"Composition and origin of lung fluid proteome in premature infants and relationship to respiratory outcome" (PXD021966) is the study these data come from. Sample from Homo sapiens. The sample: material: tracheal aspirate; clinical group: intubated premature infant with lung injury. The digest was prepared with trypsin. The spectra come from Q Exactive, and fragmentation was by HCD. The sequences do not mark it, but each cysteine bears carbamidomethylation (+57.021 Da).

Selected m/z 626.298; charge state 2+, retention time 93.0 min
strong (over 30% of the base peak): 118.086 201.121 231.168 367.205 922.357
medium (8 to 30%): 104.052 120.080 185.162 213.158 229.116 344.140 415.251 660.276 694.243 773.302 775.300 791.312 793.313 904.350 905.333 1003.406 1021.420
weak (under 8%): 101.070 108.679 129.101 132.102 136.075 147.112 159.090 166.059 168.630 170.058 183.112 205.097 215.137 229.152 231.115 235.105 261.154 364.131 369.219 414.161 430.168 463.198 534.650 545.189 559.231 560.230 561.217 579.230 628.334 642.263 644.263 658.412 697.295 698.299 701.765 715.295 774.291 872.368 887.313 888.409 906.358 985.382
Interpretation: DLDSQTMMVLV, 99%
PTMs: none
Calculated monoisotopic mass: 1250.5887 Da
Matched intensity: 69%
Bond coverage: 8 of 10
Organism: Homo sapiens
Neutral mass: 1250.581 Da
Cleavage: one end was not made by the enzyme
Order not fixed by the main ion series: D1-L2, S4-Q5
Assigned peaks: 101.070 imm. Q, 104.052 imm. M, 118.086 y(1), 201.121 a(2), 213.158 y(2)-H2O, 229.116 b(2), 231.115 int(MV), 231.168 y(2), 344.140 b(3), 364.131 int(TMM), 463.198 int(TMMV), 559.231 b(5), 642.263 b(6)-H2O, 660.276 b(6), 773.302 b(7)-H2O, 774.291 b(7)-NH3, 791.312 b(7), 904.350 b(8)-H2O, 905.333 b(8)-NH3, 922.357 b(8), 1003.406 b(9)-H2O, 1021.420 b(9)